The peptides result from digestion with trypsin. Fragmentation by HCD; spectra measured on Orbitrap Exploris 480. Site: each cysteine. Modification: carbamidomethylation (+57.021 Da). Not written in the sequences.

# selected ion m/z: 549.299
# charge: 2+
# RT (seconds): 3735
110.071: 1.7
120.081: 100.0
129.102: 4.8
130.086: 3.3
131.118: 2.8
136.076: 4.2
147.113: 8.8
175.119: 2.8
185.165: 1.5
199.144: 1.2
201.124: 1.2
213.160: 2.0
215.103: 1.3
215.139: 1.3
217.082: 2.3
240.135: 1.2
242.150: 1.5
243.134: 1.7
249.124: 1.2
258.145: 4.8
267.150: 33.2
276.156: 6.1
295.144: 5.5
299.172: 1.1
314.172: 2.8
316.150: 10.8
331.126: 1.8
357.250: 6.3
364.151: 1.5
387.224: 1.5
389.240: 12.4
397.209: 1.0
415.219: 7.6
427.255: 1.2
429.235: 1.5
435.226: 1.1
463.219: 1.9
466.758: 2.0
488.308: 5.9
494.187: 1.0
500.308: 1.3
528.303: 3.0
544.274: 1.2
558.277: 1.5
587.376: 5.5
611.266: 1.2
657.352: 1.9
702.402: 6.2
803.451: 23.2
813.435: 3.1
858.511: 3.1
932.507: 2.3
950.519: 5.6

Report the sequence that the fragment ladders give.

Converting the precursor at m/z 549.299 (2+) to neutral mass gives 1096.583 Da.

From a start of water plus a proton (19.018), the y ions read from the C-terminal end:
y1 147.113: +128.095 = K
y2 276.156: +129.043 = E
y3 389.240: +113.084 = L/I
y4 488.308: +99.068 = V
y5 587.376: +99.068 = V
y6 702.402: +115.026 = D
y7 803.451: +101.049 = T
y8 950.519: +147.068 = F
From: last y ion; to: whole peptide (MH+); difference: 147.07 = F

Spectrum assigned to FFTDVVLEK (calc. 1096.580 Da). Caveat: nothing in these steps tells L from I.

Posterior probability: 99%
Peak identities: 120.081 (F immonium), 129.102 (y1-H2O), 130.086 (y1-NH3), 147.113 (y1), 185.165 (int VL-CO), 199.144 (int VV), 213.160 (int VL), 215.103 (int DV), 215.139 (int LE-CO), 217.082 (int TD), 243.134 (int LE), 249.124 (int FT), 258.145 (y2-H2O), 267.150 (a2), 276.156 (y2), 295.144 (b2), 314.172 (int DVV), 316.150 (int TDV), 364.151 (int FTD), 389.240 (y3), 415.219 (int TDVV), 427.255 (int DVVL), 463.219 (int FTDV), 466.758 (y8-H2O^2+), 488.308 (y4), 587.376 (y5), 702.402 (y6), 803.451 (y7), 932.507 (y8-H2O), 950.519 (y8)